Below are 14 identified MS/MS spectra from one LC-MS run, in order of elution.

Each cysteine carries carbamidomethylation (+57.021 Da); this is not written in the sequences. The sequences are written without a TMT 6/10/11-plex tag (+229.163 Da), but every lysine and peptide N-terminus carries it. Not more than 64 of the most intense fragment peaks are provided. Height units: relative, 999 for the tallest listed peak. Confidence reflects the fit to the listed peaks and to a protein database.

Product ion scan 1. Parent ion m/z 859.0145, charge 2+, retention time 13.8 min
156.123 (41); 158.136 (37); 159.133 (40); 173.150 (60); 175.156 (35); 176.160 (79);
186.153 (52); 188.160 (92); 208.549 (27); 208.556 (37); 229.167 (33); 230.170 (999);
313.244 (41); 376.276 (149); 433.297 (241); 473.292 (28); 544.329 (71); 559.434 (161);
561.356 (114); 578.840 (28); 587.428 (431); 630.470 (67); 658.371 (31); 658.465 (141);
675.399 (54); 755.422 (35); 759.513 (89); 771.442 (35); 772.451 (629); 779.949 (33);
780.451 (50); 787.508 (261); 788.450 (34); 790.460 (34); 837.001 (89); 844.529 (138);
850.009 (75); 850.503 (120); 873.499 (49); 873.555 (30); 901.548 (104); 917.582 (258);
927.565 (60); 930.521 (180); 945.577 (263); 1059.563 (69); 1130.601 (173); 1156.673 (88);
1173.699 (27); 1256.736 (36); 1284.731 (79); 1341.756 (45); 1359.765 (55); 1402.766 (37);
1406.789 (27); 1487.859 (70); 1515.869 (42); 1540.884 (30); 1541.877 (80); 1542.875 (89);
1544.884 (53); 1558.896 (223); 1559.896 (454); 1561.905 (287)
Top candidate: KAEGTPNQGK [0.99]
Labelled peaks:
  376.276 y1
  433.297 y2
  561.356 y3
  675.399 y4
  772.451 y5
  873.499 y6
  930.521 y7
  1059.563 y8
  1130.601 y9
  587.428 b1
  658.465 b2
  787.508 b3
  844.529 b4
  945.577 b5
  473.292 b5^2
  1156.673 b7
  578.840 b7^2
  1284.731 b8
  1341.756 b9
  544.329 y3-NH3
  658.371 y4-NH3
  755.422 y5-NH3
  927.565 b5-H2O
  559.434 a1
  630.470 a2
  759.513 a3
  917.582 a5
  1256.736 a8
  850.009 precursor-H2O^2
  850.503 precursor-NH3^2
  230.170 whole tag

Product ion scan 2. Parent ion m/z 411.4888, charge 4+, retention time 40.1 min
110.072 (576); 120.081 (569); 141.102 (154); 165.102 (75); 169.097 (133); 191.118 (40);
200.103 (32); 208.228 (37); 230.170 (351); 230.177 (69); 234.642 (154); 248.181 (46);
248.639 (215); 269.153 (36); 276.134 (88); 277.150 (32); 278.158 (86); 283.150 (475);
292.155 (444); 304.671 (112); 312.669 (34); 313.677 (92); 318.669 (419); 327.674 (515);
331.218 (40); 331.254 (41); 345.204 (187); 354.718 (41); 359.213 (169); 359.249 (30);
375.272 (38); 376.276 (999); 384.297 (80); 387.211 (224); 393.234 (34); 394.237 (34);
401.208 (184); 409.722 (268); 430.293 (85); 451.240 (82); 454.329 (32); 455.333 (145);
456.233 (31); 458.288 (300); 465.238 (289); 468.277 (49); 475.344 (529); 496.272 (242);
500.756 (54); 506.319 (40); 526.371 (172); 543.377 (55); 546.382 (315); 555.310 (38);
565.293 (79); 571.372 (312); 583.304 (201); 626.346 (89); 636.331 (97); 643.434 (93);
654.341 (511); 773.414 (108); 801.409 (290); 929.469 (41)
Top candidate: EHSAFQAPAVK [0.99]
Labelled peaks:
  376.276 y1
  475.344 y2
  546.382 y3
  643.434 y4
  359.213 b1
  496.272 b2
  248.639 b2^2
  583.304 b3
  292.155 b3^2
  654.341 b4
  327.674 b4^2
  801.409 b5
  401.208 b5^2
  929.469 b6
  465.238 b6^2
  500.756 b7^2
  359.249 y1-NH3
  565.293 b3-H2O
  283.150 b3-H2O^2
  636.331 b4-H2O
  318.669 b4-H2O^2
  456.233 b6-H2O^2
  331.218 a1
  468.277 a2
  555.310 a3
  626.346 a4
  773.414 a5
  141.102 internal AP-CO
  169.097 internal AP
  200.103 internal QA
  276.134 internal FQ
  110.072 Imm-H
  120.081 Imm-F
  230.170 whole tag

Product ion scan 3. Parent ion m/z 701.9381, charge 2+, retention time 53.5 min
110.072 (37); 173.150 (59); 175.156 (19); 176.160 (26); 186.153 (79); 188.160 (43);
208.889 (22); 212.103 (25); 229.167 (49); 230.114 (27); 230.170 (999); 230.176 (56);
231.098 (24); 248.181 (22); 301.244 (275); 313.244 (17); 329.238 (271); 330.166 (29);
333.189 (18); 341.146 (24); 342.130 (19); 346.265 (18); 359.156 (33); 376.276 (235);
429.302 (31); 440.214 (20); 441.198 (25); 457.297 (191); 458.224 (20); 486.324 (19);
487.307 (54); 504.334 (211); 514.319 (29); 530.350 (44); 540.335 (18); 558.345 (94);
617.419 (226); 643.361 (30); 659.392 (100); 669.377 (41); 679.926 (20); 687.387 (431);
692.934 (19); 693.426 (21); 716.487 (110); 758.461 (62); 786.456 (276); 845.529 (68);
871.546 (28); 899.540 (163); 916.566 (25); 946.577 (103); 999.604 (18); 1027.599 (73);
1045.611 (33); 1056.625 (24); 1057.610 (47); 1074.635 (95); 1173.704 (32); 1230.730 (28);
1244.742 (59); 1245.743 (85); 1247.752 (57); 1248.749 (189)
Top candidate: VQTEVLQK [0.99]
Labelled peaks:
  376.276 y1
  504.334 y2
  617.419 y3
  716.487 y4
  845.529 y5
  946.577 y6
  1074.635 y7
  329.238 b1
  457.297 b2
  558.345 b3
  687.387 b4
  786.456 b5
  899.540 b6
  1027.599 b7
  486.324 y2-H2O
  487.307 y2-NH3
  1056.625 y7-H2O
  1057.610 y7-NH3
  540.335 b3-H2O
  669.377 b4-H2O
  301.244 a1
  429.302 a2
  530.350 a3
  659.392 a4
  758.461 a5
  871.546 a6
  999.604 a7
  692.934 precursor-H2O^2
  693.426 precursor-NH3^2
  212.103 internal QT-H2O
  230.114 internal QT
  231.098 internal TE
  330.166 internal TEV
  341.146 internal QTE-H2O
  359.156 internal QTE
  458.224 internal QTEV
  230.170 whole tag

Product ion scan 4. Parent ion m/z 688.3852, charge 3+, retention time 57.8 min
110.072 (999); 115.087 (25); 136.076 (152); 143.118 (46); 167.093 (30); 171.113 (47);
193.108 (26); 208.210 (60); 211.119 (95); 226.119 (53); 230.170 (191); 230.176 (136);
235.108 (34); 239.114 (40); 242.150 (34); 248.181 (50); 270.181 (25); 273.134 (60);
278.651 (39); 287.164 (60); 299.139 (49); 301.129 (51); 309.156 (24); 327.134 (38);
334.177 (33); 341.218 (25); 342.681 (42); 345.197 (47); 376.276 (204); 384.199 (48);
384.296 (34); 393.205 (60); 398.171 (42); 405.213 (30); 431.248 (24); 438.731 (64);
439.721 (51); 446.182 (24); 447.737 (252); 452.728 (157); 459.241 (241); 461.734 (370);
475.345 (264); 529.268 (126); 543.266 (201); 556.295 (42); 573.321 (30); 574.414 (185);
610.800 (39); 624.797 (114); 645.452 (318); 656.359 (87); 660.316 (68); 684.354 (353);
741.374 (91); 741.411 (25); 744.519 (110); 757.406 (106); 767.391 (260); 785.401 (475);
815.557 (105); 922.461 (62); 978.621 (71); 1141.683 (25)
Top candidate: DNPQTHYYAVAVVK [0.99]
Labelled peaks:
  376.276 y1
  475.345 y2
  574.414 y3
  645.452 y4
  744.519 y5
  815.557 y6
  978.621 y7
  1141.683 y8
  345.197 b1
  459.241 b2
  556.295 b3
  684.354 b4
  785.401 b5
  922.461 b6
  461.734 b6^2
  543.266 b7^2
  624.797 b8^2
  660.316 b9^2
  767.391 b5-H2O
  452.728 b6-H2O^2
  431.248 a2
  656.359 a4
  757.406 a5
  143.118 internal AV-CO
  171.113 internal AV
  211.119 internal TH-CO
  226.119 internal PQ
  235.108 internal YA
  239.114 internal TH
  242.150 internal AVA
  270.181 internal VAV
  273.134 internal HY-CO
  299.139 internal YY-CO
  301.129 internal HY
  327.134 internal YY
  334.177 internal YAV
  341.218 internal AVAV
  398.171 internal YYA
  405.213 internal YAVA
  110.072 Imm-H
  136.076 Imm-Y
  230.170 whole tag

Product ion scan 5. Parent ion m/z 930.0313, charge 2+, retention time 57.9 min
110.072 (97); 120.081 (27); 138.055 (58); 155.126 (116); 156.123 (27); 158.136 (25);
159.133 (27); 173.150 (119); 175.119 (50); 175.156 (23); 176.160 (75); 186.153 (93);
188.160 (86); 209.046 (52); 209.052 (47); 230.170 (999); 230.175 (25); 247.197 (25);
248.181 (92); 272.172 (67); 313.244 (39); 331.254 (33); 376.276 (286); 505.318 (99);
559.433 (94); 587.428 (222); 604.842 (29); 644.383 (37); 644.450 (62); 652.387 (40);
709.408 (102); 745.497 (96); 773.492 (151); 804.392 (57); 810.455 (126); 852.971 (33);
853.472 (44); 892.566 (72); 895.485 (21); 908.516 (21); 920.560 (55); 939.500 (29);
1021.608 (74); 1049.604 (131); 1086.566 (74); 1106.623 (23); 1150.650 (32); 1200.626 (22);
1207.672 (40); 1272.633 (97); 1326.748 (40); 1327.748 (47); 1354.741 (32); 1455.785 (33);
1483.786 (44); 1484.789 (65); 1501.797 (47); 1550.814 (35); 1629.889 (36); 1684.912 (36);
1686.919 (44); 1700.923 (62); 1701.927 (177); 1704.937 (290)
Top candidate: KGEFETGFEK [0.99]
Labelled peaks:
  376.276 y1
  505.318 y2
  652.387 y3
  709.408 y4
  810.455 y5
  939.500 y6
  1086.566 y7
  1272.633 y9
  587.428 b1
  644.450 b2
  773.492 b3
  920.560 b4
  1049.604 b5
  1150.650 b6
  1207.672 b7
  1354.741 b8
  1483.786 b9
  559.433 a1
  745.497 a3
  892.566 a4
  1021.608 a5
  1326.748 a8
  1455.785 a9
  120.081 Imm-F
  230.170 whole tag
  1327.748 a8 isotope
  1484.789 b9 isotope

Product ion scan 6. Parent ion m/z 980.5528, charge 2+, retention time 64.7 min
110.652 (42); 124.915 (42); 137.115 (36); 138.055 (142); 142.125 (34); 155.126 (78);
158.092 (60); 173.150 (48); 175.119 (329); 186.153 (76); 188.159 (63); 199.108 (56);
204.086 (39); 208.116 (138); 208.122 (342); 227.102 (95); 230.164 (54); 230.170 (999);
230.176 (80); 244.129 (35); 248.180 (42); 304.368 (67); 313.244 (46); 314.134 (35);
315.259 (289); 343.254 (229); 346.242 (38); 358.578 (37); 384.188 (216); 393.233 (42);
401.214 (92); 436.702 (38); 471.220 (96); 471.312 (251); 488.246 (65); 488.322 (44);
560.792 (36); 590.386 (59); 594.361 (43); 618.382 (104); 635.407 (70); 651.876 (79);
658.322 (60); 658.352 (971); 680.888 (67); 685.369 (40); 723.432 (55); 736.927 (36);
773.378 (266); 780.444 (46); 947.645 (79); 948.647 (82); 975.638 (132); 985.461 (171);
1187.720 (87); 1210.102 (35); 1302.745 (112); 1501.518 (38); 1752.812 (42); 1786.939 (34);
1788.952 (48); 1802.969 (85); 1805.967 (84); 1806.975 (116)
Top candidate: IQFKPDDGISPER [0.99]
Labelled peaks:
  175.119 y1
  401.214 y3
  488.246 y4
  658.352 y6
  773.378 y7
  985.461 y9
  343.254 b1
  471.312 b2
  618.382 b3
  975.638 b4
  1187.720 b6
  594.361 b6^2
  1302.745 b7
  651.876 b7^2
  736.927 b9^2
  780.444 b10^2
  158.092 y1-NH3
  384.188 y3-NH3
  471.220 y4-NH3
  315.259 a1
  590.386 a3
  947.645 a4
  199.108 internal PE-CO
  227.102 internal PE
  314.134 internal SPE
  685.369 internal KPDD
  230.170 whole tag
  948.647 a4 isotope

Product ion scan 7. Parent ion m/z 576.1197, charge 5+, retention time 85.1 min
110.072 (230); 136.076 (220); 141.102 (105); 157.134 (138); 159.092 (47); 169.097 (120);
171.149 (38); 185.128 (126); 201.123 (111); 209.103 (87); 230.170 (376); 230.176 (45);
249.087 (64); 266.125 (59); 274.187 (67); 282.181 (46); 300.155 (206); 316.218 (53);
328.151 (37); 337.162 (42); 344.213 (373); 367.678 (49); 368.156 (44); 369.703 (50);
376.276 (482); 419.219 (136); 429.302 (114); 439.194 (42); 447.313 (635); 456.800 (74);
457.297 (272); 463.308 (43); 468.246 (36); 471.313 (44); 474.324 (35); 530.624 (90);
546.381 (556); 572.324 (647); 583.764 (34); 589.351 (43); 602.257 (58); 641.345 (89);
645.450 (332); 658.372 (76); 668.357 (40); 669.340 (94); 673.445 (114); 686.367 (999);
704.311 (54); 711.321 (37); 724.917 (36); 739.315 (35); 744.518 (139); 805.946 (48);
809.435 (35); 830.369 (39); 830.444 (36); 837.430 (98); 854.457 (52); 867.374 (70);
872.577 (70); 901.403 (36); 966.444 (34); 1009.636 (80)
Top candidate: NIDNPALADIYTEHAHQVVVAK [0.99]
Labelled peaks:
  376.276 y1
  447.313 y2
  546.381 y3
  645.450 y4
  744.518 y5
  872.577 y6
  1009.636 y7
  805.946 y12^2
  344.213 b1
  457.297 b2
  572.324 b3
  686.367 b4
  854.457 b6
  668.357 b4-H2O
  669.340 b4-NH3
  837.430 b6-NH3
  316.218 a1
  429.302 a2
  658.372 a4
  141.102 internal PA-CO
  157.134 internal AL-CO
  169.097 internal PA
  185.128 internal AL
  209.103 internal HA
  266.125 internal HQ
  282.181 internal PAL
  300.155 internal LAD
  337.162 internal AHQ
  368.156 internal TEH
  439.194 internal TEHA
  468.246 internal PALAD
  110.072 Imm-H
  136.076 Imm-Y
  230.170 whole tag

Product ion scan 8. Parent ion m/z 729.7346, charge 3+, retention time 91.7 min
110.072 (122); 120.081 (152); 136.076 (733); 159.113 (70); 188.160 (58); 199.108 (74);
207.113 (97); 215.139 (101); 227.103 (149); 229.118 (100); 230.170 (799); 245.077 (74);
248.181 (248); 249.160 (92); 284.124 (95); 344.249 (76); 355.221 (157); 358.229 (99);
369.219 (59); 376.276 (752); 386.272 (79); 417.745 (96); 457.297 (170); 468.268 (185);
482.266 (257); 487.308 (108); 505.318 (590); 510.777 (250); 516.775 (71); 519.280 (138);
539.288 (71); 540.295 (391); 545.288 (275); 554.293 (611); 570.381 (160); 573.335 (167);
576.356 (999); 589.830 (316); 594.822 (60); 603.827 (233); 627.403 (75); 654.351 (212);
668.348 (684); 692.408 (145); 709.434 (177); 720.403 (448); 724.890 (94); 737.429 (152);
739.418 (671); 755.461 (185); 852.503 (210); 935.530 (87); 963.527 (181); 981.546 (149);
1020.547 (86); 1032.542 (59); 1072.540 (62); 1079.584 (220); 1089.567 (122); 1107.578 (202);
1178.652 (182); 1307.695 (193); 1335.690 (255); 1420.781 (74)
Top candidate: RFGFPEGSVELYAEK [0.99]
Labelled peaks:
  376.276 y1
  505.318 y2
  576.356 y3
  739.418 y4
  852.503 y5
  981.546 y6
  386.272 b1
  737.429 b4
  369.219 b4^2
  417.745 b5^2
  963.527 b6
  482.266 b6^2
  1020.547 b7
  510.777 b7^2
  1107.578 b8
  554.293 b8^2
  603.827 b9^2
  1335.690 b10
  668.348 b10^2
  724.890 b11^2
  487.308 y2-H2O
  573.335 b3-NH3
  720.403 b4-NH3
  1089.567 b8-H2O
  545.288 b8-H2O^2
  594.822 b9-H2O^2
  709.434 a4
  935.530 a6
  1079.584 a8
  1307.695 a10
  199.108 internal PE-CO
  227.103 internal PE
  229.118 internal VE
  284.124 internal PEG
  120.081 Imm-F
  136.076 Imm-Y
  230.170 whole tag

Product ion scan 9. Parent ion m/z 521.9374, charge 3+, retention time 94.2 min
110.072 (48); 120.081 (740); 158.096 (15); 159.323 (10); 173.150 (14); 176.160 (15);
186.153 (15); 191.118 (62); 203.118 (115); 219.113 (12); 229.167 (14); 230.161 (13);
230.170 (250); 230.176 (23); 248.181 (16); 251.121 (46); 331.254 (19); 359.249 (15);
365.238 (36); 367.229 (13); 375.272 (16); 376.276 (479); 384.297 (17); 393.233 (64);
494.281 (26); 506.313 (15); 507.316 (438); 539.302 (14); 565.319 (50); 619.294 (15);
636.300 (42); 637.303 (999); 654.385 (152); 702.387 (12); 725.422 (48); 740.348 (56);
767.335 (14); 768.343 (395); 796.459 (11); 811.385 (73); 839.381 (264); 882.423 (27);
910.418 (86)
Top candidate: YEDMAAFMK [0.99]
Labelled peaks:
  376.276 y1
  507.316 y2
  654.385 y3
  725.422 y4
  796.459 y5
  393.233 b1
  637.303 b3
  768.343 b4
  839.381 b5
  910.418 b6
  359.249 y1-NH3
  619.294 b3-H2O
  365.238 a1
  494.281 a2
  740.348 a4
  811.385 a5
  882.423 a6
  191.118 internal AF-CO
  219.113 internal AF
  120.081 Imm-F
  230.170 whole tag

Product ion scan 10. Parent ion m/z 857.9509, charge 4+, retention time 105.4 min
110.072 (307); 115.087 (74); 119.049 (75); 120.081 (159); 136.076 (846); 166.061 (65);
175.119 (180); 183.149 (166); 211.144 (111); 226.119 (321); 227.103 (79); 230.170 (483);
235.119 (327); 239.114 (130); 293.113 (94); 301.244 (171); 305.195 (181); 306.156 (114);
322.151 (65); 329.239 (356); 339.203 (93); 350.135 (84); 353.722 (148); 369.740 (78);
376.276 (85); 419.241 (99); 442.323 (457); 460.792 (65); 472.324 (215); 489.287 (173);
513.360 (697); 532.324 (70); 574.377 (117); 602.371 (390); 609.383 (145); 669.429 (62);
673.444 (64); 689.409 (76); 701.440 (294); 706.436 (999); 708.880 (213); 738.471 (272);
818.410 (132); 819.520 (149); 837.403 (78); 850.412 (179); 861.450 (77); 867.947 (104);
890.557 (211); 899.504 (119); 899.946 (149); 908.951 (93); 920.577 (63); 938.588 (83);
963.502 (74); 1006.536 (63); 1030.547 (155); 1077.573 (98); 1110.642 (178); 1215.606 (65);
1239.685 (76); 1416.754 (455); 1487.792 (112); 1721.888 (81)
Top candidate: TTGIVM[Oxidation]DSGDGVTHTVPIYEGYALPHAILR [0.90]
Labelled peaks:
  175.119 y1
  472.324 y4
  609.383 y5
  305.195 y5^2
  706.436 y6
  353.722 y6^2
  819.520 y7
  890.557 y8
  1110.642 y10
  1239.685 y11
  489.287 b3
  602.371 b4
  701.440 b5
  963.502 b7
  908.951 b16^2
  689.409 y6-NH3
  899.504 b7-CH4SO
  1215.606 b11-CH4SO
  850.412 b15-H2O^2
  899.946 b16-H2O^2
  574.377 a4
  673.444 a5
  183.149 internal PI-CO
  211.144 internal PI
  235.119 internal PH
  239.114 internal TH
  293.113 internal YE
  306.156 internal PHA
  350.135 internal YEG
  419.241 internal ALPH
  532.324 internal PHAIL
  110.072 Imm-H
  136.076 Imm-Y
  230.170 whole tag

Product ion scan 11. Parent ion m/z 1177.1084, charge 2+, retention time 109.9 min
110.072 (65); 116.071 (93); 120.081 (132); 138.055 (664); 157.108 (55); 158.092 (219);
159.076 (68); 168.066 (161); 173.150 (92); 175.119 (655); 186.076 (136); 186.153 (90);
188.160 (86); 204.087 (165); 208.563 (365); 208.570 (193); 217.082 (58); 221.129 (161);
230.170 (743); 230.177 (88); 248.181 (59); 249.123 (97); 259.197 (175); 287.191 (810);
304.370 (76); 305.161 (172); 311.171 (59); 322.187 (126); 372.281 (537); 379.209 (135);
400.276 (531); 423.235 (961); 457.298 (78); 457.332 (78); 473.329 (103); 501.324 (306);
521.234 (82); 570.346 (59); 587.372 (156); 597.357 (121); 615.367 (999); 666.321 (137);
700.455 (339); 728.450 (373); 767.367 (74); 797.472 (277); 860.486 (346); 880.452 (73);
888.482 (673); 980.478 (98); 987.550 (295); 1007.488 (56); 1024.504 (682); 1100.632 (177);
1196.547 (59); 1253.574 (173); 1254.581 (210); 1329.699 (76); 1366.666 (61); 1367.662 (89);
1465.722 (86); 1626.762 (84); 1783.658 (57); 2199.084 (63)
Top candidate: GITNLCVIGGDGSLTGADTFR [0.99]
Labelled peaks:
  175.119 y1
  322.187 y2
  423.235 y3
  666.321 y6
  767.367 y7
  880.452 y8
  1024.504 y10
  1196.547 y12
  1253.574 y13
  1366.666 y14
  1465.722 y15
  287.191 b1
  400.276 b2
  501.324 b3
  615.367 b4
  728.450 b5
  888.482 b6
  987.550 b7
  1100.632 b8
  1329.699 b11
  157.108 y1-H2O
  158.092 y1-NH3
  305.161 y2-NH3
  521.234 y4-NH3
  1007.488 y10-NH3
  597.357 b4-H2O
  259.197 a1
  372.281 a2
  473.329 a3
  587.372 a4
  700.455 a5
  860.486 a6
  159.076 internal TG
  217.082 internal DT
  221.129 internal TF-CO
  249.123 internal TF
  120.081 Imm-F
  230.170 whole tag
  1254.581 y13 isotope
  1367.662 y14 isotope

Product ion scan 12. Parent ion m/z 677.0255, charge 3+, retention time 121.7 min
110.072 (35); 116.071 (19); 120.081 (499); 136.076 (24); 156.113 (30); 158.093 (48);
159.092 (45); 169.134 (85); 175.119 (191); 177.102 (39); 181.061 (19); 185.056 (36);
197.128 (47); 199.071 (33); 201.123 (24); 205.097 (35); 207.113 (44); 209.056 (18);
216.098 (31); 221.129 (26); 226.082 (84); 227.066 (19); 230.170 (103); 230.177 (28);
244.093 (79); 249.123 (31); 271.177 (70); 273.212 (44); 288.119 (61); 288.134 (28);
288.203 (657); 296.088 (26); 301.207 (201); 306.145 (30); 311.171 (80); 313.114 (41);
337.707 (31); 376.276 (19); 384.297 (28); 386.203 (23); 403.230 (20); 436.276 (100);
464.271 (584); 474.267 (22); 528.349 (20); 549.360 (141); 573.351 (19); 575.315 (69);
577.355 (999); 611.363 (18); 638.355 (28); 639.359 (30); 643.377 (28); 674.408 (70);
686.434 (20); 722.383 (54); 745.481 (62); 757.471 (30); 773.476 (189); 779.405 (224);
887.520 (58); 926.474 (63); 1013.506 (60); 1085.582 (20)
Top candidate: AYLPVNESFGFTADLR [0.99]
Labelled peaks:
  175.119 y1
  288.203 y2
  403.230 y3
  474.267 y4
  575.315 y5
  722.383 y6
  779.405 y7
  926.474 y8
  1013.506 y9
  301.207 b1
  464.271 b2
  577.355 b3
  674.408 b4
  773.476 b5
  887.520 b6
  158.093 y1-NH3
  271.177 y2-NH3
  386.203 y3-NH3
  1085.582 b8-H2O
  273.212 a1
  436.276 a2
  549.360 a3
  745.481 a5
  169.134 internal PV-CO
  177.102 internal FG-CO
  197.128 internal PV
  205.097 internal FG
  216.098 internal NE-CO
  221.129 internal FT-CO
  226.082 internal NE-H2O
  244.093 internal NE
  249.123 internal FT
  288.119 internal TAD
  288.134 internal GFT-H2O
  306.145 internal GFT
  311.171 internal PVN
  120.081 Imm-F
  136.076 Imm-Y
  230.170 whole tag

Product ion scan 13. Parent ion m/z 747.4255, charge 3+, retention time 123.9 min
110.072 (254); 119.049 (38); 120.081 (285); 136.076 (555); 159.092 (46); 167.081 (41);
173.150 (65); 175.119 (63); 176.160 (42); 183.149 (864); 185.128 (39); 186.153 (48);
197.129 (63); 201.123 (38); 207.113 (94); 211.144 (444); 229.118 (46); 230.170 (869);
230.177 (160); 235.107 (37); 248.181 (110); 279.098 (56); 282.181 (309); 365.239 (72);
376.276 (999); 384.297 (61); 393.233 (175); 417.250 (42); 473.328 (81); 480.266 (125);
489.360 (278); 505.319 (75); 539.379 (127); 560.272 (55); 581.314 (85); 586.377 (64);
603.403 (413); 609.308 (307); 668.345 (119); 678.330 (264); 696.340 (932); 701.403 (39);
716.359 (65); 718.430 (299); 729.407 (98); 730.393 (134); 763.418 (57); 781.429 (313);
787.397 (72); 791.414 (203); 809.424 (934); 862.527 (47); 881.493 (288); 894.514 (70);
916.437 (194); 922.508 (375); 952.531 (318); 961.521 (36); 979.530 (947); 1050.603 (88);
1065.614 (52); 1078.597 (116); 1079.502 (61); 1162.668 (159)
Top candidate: YSESLLGVPIAYDNIK [0.99]
Labelled peaks:
  376.276 y1
  489.360 y2
  603.403 y3
  718.430 y4
  881.493 y5
  952.531 y6
  1065.614 y7
  1162.668 y8
  393.233 b1
  480.266 b2
  609.308 b3
  696.340 b4
  809.424 b5
  922.508 b6
  979.530 b7
  1078.597 b8
  586.377 y3-NH3
  701.403 y4-NH3
  678.330 b4-H2O
  791.414 b5-H2O
  961.521 b7-H2O
  365.239 a1
  581.314 a3
  668.345 a4
  781.429 a5
  894.514 a6
  1050.603 a8
  183.149 internal PI-CO
  185.128 internal IA
  197.129 internal VP
  201.123 internal SL
  207.113 internal AY-CO
  211.144 internal PI
  235.107 internal AY
  279.098 internal YD
  282.181 internal PIA
  560.272 internal PIAYD
  136.076 Imm-Y
  230.170 whole tag

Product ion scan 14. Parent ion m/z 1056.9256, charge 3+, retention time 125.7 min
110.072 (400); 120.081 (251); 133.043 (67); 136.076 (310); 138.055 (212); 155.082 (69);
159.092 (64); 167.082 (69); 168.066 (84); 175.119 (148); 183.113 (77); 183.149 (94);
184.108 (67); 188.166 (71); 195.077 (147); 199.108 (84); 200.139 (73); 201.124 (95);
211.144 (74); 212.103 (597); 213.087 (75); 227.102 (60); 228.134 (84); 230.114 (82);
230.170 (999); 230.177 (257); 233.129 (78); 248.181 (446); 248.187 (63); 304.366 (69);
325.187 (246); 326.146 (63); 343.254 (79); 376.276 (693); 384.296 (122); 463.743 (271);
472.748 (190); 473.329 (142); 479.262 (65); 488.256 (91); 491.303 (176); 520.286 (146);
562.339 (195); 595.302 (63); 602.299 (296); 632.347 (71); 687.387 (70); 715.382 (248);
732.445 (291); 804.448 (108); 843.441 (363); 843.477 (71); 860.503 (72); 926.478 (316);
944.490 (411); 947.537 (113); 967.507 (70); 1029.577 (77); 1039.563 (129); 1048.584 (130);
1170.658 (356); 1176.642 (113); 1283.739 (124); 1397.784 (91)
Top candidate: EENIQTLLINPNIATVQTSQGLADK [0.99]
Labelled peaks:
  376.276 y1
  491.303 y2
  562.339 y3
  732.445 y5
  860.503 y6
  947.537 y7
  1048.584 y8
  1176.642 y9
  488.256 b2
  602.299 b3
  715.382 b4
  843.441 b5
  944.490 b6
  1170.658 b8
  1283.739 b9
  1397.784 b10
  843.477 y6-NH3
  926.478 b6-H2O
  1039.563 b7-H2O
  687.387 a4
  325.187 internal INP
  326.146 internal NPN
  230.170 whole tag

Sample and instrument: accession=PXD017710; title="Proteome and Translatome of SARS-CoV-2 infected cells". Organism: Homo sapiens. Methanol/chloroform precipitation, urea lysis, LysC/trypsin digestion, C18 SepPak desalting, TMT labelling, pooling, high-pH reversed-phase fractionation (8 fractions); Q Exactive HF. Recorded for this sample: run type: fraction series; material: cells; fraction: 5. The protein sample was treated with trypsin for digestion. These are HCD spectra acquired on Q Exactive HF.